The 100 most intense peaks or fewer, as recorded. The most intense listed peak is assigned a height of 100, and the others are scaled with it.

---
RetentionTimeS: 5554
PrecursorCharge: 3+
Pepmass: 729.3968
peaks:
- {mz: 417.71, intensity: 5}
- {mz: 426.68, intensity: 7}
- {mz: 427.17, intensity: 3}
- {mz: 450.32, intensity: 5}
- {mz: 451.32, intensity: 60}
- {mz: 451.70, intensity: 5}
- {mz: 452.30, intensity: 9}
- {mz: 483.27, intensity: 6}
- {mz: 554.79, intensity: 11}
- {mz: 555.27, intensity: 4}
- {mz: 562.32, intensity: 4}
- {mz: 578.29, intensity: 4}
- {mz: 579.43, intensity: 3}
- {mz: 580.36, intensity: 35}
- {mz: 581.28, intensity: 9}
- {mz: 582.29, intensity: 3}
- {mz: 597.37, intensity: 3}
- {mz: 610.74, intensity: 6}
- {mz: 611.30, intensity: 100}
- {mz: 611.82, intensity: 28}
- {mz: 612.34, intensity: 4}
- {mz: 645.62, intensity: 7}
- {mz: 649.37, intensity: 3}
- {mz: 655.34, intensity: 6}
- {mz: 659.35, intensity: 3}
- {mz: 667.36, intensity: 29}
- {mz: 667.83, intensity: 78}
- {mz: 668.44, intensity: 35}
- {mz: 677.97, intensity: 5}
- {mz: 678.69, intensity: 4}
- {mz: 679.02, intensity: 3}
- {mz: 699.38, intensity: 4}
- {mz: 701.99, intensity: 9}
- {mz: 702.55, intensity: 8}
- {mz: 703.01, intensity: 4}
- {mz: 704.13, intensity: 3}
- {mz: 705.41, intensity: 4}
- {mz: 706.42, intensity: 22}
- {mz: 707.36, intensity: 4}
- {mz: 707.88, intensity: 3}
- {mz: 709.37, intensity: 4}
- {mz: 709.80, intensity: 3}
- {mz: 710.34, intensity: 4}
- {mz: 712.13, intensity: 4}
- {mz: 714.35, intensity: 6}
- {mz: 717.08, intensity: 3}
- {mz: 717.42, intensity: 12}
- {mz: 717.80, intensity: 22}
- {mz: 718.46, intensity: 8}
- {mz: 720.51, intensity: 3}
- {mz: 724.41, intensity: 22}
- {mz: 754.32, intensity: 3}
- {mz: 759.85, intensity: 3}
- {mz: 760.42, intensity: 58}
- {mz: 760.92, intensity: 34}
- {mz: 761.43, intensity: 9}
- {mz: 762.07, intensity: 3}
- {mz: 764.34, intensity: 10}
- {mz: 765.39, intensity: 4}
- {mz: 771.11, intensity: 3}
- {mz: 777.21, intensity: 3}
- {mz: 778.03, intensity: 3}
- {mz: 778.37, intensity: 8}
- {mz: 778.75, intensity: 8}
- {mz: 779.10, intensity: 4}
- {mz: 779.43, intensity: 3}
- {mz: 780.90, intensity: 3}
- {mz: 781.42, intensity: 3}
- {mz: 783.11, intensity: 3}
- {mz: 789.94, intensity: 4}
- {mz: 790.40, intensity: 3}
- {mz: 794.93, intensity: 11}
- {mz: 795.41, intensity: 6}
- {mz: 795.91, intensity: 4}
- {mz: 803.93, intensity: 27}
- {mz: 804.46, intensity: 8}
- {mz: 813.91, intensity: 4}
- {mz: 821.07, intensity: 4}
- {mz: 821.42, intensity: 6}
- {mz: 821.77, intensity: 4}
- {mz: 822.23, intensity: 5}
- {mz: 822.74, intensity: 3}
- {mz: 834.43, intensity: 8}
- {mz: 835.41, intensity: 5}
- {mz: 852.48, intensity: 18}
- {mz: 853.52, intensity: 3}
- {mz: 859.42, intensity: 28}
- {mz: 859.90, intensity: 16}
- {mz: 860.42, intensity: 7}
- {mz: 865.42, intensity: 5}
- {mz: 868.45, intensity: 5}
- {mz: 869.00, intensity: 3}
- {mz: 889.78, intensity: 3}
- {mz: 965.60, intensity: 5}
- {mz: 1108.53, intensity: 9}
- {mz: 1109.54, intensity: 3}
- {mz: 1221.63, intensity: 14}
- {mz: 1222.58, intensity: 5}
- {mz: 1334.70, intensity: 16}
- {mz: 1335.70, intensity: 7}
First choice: [+304.2071]-C[+57.0215]LWTDQLLQGSEK[+304.2071], 99%
Modified residues: a TMTpro tag on the N-terminus, carbamidomethylation on C1 and a TMTpro tag on K13; Cleavages seen: 10 of 12; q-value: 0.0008; Precursor neutral mass: 2185.169 Da; Order not fixed by the main ion series: C1-L2, D5-Q6
Annotation:
  451.32 y1
  580.36 y2
  667.36 y3
  724.41 y4
  852.48 y5
  965.60 y6
  483.27 y6^2+
  578.29 b2
  764.34 b3
  865.42 b4
  1108.53 b6
  554.79 b6^2+
  1221.63 b7
  611.30 b7^2+
  1334.70 b8
  667.83 b8^2+
  760.42 b10^2+
  803.93 b11^2+
  562.32 y2-18
  649.37 y3-18
  706.42 y4-18
  834.43 y5-18
  794.93 b11-18^2+
  859.42 b12-18^2+
  581.28 y2 13C
  765.39 b3 13C
  853.52 y5 13C
  1109.54 b6 13C
  1222.58 b7 13C
  1335.70 b8 13C

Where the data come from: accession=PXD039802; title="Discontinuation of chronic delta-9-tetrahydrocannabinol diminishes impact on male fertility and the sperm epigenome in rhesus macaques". The sample comes from Macaca mulatta. Experimental condition: run type: fraction series; material: seminal fluid; mixed conditions: pre-THC, moderate THC, heavy THC and post-discontinuation samples plus pooled reference. Enzyme: trypsin. The mass spectrometer was Orbitrap Fusion. Low-resolution MS/MS; allow 0.5 m/z on fragment masses.